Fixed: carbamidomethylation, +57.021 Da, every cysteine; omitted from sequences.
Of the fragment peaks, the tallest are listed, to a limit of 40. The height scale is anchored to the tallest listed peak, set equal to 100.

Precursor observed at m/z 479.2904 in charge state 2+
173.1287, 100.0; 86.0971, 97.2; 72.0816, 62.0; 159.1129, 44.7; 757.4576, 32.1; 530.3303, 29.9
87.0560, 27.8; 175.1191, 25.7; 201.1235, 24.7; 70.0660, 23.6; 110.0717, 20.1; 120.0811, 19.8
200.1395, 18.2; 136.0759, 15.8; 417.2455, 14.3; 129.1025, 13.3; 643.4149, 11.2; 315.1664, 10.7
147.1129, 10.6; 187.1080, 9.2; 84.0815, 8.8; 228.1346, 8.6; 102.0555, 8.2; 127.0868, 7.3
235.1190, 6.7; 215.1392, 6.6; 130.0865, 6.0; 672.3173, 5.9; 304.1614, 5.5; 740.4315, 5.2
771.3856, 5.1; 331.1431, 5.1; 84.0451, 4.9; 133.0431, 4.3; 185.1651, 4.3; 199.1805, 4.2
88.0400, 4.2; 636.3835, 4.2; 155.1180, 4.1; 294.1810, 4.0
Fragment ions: none made
ID: no reliable match
Neutral mass: 956.566 Da

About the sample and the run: The proteins had been digested by trypsin. Acquisition was done on Q Exactive.